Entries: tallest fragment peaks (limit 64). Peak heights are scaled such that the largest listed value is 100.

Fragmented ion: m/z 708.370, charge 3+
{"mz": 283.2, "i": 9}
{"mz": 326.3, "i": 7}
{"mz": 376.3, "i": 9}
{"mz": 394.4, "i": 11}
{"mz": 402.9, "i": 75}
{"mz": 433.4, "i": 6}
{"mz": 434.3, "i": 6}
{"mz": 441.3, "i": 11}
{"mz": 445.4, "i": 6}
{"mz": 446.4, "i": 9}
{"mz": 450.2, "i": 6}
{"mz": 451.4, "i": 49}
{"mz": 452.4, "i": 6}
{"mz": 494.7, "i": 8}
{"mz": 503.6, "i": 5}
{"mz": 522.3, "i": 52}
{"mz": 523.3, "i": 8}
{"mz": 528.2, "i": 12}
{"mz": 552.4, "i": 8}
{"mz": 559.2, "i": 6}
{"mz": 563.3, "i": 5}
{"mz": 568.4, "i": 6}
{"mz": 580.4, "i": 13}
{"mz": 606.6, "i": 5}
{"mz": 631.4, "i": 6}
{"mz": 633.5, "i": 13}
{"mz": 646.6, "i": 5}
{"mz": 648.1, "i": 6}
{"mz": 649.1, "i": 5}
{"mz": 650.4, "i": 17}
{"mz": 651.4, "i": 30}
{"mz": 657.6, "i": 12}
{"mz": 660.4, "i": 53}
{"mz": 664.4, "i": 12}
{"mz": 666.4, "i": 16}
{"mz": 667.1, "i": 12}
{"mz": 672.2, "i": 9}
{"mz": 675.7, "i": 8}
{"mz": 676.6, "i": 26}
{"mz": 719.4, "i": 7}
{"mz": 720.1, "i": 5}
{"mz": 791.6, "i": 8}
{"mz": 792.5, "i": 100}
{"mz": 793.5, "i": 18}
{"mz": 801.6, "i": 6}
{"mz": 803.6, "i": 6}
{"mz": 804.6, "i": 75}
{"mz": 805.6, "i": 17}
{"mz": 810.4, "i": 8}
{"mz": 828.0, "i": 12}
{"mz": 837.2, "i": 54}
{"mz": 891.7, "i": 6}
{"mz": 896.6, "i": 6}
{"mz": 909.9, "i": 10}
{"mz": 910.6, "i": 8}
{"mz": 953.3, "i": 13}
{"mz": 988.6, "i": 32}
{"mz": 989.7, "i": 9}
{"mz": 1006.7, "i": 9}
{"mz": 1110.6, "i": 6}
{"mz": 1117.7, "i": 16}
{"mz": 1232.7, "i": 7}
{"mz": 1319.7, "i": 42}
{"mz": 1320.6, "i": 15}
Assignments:
451.4 y1+
522.3 y2+
650.4 y3+
804.6 y5+
402.9 y5++
891.7 y6+
446.4 y6++
1006.7 y7+
568.4 y8++
666.4 y10++
563.3 b2+
664.4 b3+
792.5 b5+
988.6 b7+
1117.7 b8+
1232.7 b9+
1319.7 b10+
660.4 b10++
801.6 b13++
837.2 b14++
433.4 y1-H2O+
633.5 y3-NH3+
657.6 y10-H2O++
651.4 b10-H2O++
828.0 b14-H2O++
452.4 y1+ isotope
523.3 y2+ isotope
793.5 b5+ isotope
805.6 y5+ isotope
989.7 b7+ isotope
1320.6 b10+ isotope
Interpretation: [iTRAQ8plex]-EETGAPVEDSPGQAK[iTRAQ8plex]
Reliability: confident
Elemental formula: C76[13C]14H147N23[15N]2O33
Theoretical neutral mass: 2122.1004 Da
Explained intensity: 74%
Bonds covered: 10 of 14
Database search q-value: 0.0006
Source protein: Secretogranin-1 (Chgb, O35314)
Neutral mass: 2122.088 Da
Residues the ladder does not order: E1-E2, G4-A5, P6-V7, P11-G12

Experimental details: Species of origin: Rattus rattus. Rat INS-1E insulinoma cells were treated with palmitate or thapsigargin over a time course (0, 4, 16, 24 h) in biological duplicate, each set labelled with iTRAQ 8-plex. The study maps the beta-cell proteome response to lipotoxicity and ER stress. Sample details: material: INS-1E insulinoma cells; strain: INS-1E. Proteolysis was carried out with trypsin. Acquired on LTQ Orbitrap Velos with CID. Fragment masses are of low resolution, good to about 0.5 m/z.